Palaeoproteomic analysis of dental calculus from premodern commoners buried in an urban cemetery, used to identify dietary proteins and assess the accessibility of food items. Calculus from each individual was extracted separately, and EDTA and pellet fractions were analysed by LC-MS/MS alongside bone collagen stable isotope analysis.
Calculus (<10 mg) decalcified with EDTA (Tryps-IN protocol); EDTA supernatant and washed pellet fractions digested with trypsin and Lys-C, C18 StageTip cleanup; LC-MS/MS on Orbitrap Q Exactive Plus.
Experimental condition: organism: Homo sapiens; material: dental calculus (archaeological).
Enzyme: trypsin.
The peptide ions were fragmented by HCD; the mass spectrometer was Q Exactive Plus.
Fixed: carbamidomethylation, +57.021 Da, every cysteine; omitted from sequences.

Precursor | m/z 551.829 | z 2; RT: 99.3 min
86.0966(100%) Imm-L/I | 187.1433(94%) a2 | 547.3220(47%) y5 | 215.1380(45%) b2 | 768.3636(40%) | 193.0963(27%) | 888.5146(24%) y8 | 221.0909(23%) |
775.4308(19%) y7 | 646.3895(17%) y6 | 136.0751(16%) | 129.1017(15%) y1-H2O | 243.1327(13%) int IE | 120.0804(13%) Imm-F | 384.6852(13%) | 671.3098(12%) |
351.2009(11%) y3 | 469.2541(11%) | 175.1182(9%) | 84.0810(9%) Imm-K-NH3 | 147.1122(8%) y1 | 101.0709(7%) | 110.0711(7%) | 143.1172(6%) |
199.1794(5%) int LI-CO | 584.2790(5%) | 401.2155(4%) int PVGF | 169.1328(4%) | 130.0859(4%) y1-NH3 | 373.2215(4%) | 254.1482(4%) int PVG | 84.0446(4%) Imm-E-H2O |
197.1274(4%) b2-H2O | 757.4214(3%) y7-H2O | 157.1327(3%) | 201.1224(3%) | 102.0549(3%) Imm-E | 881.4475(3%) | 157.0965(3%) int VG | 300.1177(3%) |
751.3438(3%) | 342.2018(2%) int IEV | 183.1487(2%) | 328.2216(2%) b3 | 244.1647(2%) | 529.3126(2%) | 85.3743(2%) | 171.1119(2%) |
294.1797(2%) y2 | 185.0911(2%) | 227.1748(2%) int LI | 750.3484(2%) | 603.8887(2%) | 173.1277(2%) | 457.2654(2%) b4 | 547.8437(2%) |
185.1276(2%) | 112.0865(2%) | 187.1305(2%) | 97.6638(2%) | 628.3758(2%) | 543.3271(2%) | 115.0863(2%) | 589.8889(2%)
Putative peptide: TLIEVPVGFK
Match confidence: firm, 99%
Formula: C53H87N11O14
Theoretical neutral mass: 1101.6434 Da
Intensity explained: 66%
Order not shown by the fragments: T1-L2, P6-V7